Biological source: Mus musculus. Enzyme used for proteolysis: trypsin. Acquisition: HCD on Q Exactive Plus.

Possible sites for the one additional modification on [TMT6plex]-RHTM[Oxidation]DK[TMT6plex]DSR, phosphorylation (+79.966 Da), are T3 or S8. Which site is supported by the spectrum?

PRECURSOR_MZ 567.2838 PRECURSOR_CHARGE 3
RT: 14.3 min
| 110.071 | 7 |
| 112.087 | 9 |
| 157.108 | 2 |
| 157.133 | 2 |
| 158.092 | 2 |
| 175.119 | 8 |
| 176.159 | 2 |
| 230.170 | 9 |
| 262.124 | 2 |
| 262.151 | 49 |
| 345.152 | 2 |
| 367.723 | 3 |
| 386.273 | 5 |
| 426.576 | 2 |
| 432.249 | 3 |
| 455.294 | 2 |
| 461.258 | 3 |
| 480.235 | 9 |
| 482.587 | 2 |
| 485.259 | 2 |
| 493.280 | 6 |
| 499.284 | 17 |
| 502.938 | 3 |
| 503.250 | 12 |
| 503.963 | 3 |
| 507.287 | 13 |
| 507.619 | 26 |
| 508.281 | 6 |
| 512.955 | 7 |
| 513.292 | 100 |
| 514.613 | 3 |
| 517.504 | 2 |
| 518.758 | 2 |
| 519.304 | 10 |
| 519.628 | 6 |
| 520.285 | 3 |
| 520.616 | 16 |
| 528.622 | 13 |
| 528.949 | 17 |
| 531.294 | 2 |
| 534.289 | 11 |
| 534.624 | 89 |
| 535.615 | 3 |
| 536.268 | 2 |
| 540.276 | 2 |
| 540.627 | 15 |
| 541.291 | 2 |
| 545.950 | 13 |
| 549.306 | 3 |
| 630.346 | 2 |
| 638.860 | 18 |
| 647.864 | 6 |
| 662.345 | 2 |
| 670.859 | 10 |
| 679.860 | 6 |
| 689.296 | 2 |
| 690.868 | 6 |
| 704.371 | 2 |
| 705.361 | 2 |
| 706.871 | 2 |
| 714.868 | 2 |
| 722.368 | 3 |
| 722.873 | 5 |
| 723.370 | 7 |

y2 at 262.151, y4²⁺ at 367.723 and b6²⁺ at 662.345 can be explained by T3 but not by S8. The modification is placed on T3, which gives [TMT6plex]-RHT[Phospho]M[Oxidation]DK[TMT6plex]DSR.

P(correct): 99%
Interpreted peaks: 110.071 is imm. H, 112.087 is imm. R-NH3, 157.108 is y1-H2O, 158.092 is y1-NH3, 175.119 is y1, 230.170 is tag ion, 262.151 is y2, 367.723 is y4²⁺, 386.273 is b1, 534.624 is parent-H3PO4³⁺, 540.276 is y7-H3PO4²⁺, 545.950 is parent-CH4SO³⁺, 662.345 is b6²⁺, 670.859 is b7-H3PO4²⁺